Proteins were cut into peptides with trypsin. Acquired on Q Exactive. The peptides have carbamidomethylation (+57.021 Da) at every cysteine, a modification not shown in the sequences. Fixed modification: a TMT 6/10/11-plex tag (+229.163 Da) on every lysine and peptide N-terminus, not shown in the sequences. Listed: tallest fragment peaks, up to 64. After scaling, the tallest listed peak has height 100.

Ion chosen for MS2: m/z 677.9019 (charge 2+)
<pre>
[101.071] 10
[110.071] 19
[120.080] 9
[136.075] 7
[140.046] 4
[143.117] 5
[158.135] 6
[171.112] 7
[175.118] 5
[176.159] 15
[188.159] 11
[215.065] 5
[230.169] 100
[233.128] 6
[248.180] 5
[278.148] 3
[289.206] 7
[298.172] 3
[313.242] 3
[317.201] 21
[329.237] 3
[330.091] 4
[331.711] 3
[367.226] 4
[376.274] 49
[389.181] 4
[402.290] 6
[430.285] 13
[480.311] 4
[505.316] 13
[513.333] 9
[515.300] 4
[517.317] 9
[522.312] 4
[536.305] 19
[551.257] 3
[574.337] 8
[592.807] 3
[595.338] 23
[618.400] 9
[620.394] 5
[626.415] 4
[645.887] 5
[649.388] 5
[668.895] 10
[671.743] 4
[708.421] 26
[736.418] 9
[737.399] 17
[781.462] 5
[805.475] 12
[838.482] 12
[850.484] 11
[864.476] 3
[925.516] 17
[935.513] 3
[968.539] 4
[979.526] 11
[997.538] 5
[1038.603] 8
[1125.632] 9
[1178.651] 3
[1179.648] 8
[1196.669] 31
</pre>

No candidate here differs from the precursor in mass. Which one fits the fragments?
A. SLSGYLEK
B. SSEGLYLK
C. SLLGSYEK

A, peptide SLSGYLEK.

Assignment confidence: 99%
Fragment ions:
immonium Y	136.075
intact tag	230.169
a1	289.206
b1	317.201
y1	376.274
a2	402.290
b2	430.285
y2	505.316
b3	517.317
b4	574.337
y3	618.400
prec-H2O++	668.895
b5	737.399
y4	781.462
y5	838.482
b6	850.484
y6	925.516
b7	979.526
y7	1038.603